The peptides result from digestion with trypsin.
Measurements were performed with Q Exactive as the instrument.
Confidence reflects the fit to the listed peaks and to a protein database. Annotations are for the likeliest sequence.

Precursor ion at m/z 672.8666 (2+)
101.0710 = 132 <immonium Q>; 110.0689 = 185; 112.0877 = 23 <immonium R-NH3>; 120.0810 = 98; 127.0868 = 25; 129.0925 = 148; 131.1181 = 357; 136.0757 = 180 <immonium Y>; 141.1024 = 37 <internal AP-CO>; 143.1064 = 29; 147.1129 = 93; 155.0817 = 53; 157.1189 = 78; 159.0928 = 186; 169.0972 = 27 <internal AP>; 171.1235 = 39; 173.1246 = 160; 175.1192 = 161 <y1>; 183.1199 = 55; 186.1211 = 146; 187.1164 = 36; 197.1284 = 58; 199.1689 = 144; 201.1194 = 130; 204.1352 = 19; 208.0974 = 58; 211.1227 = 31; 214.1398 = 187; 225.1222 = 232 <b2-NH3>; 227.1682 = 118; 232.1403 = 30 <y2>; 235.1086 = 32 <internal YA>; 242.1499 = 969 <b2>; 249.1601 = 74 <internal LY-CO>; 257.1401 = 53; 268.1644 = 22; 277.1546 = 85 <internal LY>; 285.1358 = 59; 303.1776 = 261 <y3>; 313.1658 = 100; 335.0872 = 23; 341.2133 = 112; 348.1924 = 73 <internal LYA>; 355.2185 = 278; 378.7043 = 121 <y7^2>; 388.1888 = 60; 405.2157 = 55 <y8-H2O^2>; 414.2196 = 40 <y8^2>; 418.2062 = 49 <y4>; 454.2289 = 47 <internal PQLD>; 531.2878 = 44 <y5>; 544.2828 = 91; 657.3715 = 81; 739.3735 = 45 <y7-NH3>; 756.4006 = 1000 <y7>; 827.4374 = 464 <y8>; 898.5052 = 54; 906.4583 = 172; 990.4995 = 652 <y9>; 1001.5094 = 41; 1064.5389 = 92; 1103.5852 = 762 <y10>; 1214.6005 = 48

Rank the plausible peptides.
LQLYAPQLDAGR (99%)

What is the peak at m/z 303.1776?
m/z 303.1776 is y3: the last 3 residues (AGR), charge 1+.

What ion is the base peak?
At m/z 756.4006 the ion is y7, which denotes the last 7 residues (PQLDAGR), charge 1+.